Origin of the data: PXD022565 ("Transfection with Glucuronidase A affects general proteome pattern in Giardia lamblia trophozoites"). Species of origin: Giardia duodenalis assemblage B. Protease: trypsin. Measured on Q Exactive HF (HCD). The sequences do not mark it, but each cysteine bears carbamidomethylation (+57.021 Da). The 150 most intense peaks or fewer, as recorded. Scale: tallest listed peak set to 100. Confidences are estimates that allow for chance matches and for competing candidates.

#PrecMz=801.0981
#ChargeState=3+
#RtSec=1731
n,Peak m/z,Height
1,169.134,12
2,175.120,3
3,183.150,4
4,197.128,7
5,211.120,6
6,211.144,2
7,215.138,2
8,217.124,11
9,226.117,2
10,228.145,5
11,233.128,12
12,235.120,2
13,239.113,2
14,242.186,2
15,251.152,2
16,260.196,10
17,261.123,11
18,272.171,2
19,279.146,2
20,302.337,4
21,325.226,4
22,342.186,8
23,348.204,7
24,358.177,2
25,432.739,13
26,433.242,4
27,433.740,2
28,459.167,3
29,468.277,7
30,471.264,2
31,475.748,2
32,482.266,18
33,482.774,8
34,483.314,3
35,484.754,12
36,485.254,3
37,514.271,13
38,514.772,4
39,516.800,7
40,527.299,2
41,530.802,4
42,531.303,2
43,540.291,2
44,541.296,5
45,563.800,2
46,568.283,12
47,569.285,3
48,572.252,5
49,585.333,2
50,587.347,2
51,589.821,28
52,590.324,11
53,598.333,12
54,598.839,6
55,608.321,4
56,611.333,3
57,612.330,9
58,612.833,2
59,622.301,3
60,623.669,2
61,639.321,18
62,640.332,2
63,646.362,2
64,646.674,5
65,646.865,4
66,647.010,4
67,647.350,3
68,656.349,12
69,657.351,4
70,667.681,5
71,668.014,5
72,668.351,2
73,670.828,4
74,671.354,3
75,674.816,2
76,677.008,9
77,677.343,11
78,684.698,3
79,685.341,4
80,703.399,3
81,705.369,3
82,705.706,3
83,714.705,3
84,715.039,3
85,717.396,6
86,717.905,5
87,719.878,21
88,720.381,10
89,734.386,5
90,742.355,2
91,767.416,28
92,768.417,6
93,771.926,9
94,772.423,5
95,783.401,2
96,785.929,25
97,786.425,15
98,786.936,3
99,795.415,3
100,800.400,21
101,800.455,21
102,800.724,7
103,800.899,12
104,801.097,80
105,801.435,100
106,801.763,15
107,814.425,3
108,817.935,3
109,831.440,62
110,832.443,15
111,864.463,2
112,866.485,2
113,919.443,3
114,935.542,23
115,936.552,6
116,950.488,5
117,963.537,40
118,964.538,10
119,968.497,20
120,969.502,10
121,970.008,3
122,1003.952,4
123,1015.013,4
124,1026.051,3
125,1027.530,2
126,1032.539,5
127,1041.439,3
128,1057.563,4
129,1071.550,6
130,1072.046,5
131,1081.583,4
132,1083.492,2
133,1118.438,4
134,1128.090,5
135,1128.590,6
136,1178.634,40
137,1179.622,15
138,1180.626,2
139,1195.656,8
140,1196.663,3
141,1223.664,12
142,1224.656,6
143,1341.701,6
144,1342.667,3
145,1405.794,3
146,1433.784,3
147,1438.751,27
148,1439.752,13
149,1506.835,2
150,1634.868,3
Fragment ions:
169.134 → int. PV-CO
183.150 → int. PI-CO
197.128 → int. PV
211.120 → b2-NH3
211.144 → int. PI
228.145 → b2
233.128 → int. PY-CO
235.120 → int. HP
242.186 → y2-H2O
251.152 → int. IH
260.196 → y2
261.123 → int. PY
325.226 → int. KPV
342.186 → b3
348.204 → int. PIH
358.177 → int. PYP
432.739 → b8++
433.242 → b8++ isotope
433.740 → b8++ 2nd isotope
459.167 → int. PSNC
471.264 → int. PYPI
475.748 → y8-H2O++
484.754 → y8++
485.254 → y8++ isotope
530.802 → b10++
531.303 → b10++ isotope
540.291 → a5
541.296 → y9++
568.283 → b5
569.285 → b5 isotope
572.252 → int. PSNCI
589.821 → y10++
590.324 → y10++ isotope
608.321 → int. PYPIH
612.330 → b11++
612.833 → b11++ isotope
639.321 → b6
671.354 → y11++
705.369 → int. PYPIHP
717.396 → b13++
717.905 → b13++ isotope
719.878 → y12++
720.381 → y12++ isotope
734.386 → y6
767.416 → b7
768.417 → b7 isotope
785.929 → b14++
786.425 → b14++ isotope
795.415 → parent-NH3+++
801.097 → parent+++
801.435 → parent+++ isotope
801.763 → parent+++ 2nd isotope
817.935 → y14++
831.440 → y7
832.443 → y7 isotope
864.463 → b8
935.542 → a9
936.552 → a9 isotope
950.488 → y8-H2O
963.537 → b9
964.538 → b9 isotope
968.497 → y8
969.502 → y8 isotope
1015.013 → b18++
1071.550 → b19++
1072.046 → b19++ isotope
1081.583 → y9
1128.090 → b20++
1128.590 → b20++ isotope
1178.634 → y10
1195.656 → a11
1196.663 → a11 isotope
1223.664 → b11
1341.701 → y11
1405.794 → a13
1433.784 → b13
1438.751 → y12
1439.752 → y12 isotope
1634.868 → y14
Putative peptide: ARNPEAKPVPYPIHPSNCIIK
Chance of being right: 99%
Formula: C108H173N31O29S | Theoretical neutral mass: 2400.2736 Da | Explained intensity: 71% | Backbone bonds with an ion: 16 of 20 | From protein: LSU ribosomal protein L24P/L26 (QR46_0972, A0A132NY48) | Species: Giardia duodenalis | Residues the ladder does not order: A1-R2, P4-E5, S16-C18